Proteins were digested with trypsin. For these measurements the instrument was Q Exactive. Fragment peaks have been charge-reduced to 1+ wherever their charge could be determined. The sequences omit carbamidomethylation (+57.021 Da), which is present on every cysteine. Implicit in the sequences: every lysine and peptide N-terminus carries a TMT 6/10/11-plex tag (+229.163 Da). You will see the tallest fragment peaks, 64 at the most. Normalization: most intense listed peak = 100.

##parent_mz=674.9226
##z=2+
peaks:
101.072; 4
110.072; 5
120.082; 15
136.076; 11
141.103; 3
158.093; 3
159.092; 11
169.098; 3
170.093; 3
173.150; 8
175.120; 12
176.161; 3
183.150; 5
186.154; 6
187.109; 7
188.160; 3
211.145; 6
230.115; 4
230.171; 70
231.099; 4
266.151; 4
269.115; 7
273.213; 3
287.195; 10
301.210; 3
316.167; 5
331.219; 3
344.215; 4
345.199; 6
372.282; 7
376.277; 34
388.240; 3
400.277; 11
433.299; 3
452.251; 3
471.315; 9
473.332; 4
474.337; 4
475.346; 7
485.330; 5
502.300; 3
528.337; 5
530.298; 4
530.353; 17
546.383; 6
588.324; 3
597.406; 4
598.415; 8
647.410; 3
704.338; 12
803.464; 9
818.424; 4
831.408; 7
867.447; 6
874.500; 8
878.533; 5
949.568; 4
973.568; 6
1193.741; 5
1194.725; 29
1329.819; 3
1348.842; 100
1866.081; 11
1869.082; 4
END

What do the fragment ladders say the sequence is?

The precursor sits at m/z 674.9226 with charge 2+, so the neutral mass is 1347.831 Da.

y series, read from the C-terminus, starting from water plus a proton (19.018):
y1 376.277: +357.259 = K(+229.16)
y2 475.346: +99.069 = V
y3 546.383: +71.037 = A
y(n) 878.533: +332.150 = residues left unassigned
y(n) 949.568: +71.035 = A
From: last y ion; to: whole peptide (MH+); difference: 399.27 = possibly A + V, or G + L/I, after taking off the terminal +229.16 (order not shown)

From a start of one proton (1.007), the b ions read from the N-terminal end:
b1 287.195: +286.188 = G with the terminal +229.16
b2 400.277: +113.082 = L/I
b3 471.315: +71.038 = A
b4 528.337: +57.022 = G
b6 803.464: +275.127 = possibly F + Q (order not shown)
b7 874.500: +71.036 = A
b8 973.568: +99.068 = V
From: last b ion; to: whole peptide (MH+ - H2O); difference: 357.26 = K(+229.16)

Reading, N- to C-terminus: GLAG[275.127]AVK (unresolved stretches are given as masses). I and L are not distinguished.

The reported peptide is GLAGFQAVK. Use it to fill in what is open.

275.127: FQ, 275.127 by calculation
Calculated mass 1347.828 Da; observed 1347.831 Da.

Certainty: 99%
Fragment assignments:
| m/z | ion |
|---|---|
| 101.072 | immonium Q |
| 120.082 | immonium F |
| 230.171 | cleaved tag |
| 287.195 | b1 |
| 372.282 | a2 |
| 376.277 | y1 |
| 400.277 | b2 |
| 471.315 | b3 |
| 475.346 | y2 |
| 528.337 | b4 |
| 546.383 | y3 |
| 803.464 | b6 |
| 874.500 | b7 |
| 878.533 | y6 |
| 949.568 | y7 |
| 973.568 | b8 |
| 1348.842 | p |